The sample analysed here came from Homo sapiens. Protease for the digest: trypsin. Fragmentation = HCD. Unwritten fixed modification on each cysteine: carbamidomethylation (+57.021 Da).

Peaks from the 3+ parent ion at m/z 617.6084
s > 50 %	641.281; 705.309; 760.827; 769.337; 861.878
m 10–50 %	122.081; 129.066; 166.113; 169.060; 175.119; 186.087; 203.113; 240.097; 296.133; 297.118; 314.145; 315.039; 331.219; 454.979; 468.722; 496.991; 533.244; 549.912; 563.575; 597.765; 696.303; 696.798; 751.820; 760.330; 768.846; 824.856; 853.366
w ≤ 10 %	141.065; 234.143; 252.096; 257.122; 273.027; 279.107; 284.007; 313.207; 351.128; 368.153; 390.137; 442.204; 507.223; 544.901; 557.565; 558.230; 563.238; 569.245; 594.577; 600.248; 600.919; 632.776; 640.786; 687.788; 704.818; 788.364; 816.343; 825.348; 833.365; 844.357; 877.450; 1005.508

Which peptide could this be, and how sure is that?
1. GAGQQQSQ(deam)EMMEVDRR (confident, 98%)

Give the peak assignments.
b2+: 129.066
y2++: 166.113
y1+: 175.119
b3+: 186.087
int(QQ): 257.122
b4-H2O+: 296.133
b4-NH3+: 297.118
y2-H2O+: 313.207
b4+: 314.145
y2+: 331.219
b5+: 442.204
y7++: 468.722
y8++: 533.244
y9++: 597.765
y10++: 641.281
y11-H2O++: 696.303
y11-NH3++: 696.798
y11++: 705.309
y12-H2O++: 760.330
y12-NH3++: 760.827
y12++: 769.337
y6-NH3+: 788.364
y13-NH3++: 824.856
y13++: 833.365
y14-NH3++: 853.366
y14++: 861.878

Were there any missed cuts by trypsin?
Missed sites: 1, after R15.